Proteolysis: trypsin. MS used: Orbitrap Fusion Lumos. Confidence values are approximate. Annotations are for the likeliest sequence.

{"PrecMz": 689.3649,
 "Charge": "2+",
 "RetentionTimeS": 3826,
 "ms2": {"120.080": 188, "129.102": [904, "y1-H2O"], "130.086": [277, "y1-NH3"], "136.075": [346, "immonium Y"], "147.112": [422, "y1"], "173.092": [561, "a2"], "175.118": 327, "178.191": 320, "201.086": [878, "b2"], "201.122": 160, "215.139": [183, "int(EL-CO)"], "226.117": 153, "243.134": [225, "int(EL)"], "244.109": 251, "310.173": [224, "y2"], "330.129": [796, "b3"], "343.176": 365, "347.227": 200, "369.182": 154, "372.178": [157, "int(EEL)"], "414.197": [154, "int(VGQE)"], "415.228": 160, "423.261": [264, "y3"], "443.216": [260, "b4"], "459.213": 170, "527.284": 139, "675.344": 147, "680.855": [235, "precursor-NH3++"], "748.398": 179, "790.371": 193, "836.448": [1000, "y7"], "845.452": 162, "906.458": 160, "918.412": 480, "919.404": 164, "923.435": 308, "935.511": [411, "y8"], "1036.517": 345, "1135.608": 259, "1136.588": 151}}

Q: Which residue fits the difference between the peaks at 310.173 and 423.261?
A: For a gap of 113.088, the match is leucine or isoleucine (L/I), with residue mass 113.084.

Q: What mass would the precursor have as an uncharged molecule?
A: Multiplying (m/z − 1.00728) by 2 gives a neutral mass of 1376.715 Da.

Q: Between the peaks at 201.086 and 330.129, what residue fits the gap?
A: The match is glutamate (E): gap 129.043, residue mass 129.043.

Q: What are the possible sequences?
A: AEELVGQEVLYK
Conf.: 99%
Next best: n/a

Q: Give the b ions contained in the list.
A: b2, b3 and b4.

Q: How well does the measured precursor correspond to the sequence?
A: The m/z should be 689.3666 in theory, so the error is -2.5 ppm.

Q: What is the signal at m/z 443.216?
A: m/z: 443.216 | Ion: b4 | Description: the first 4 residues (AEEL), charge 1+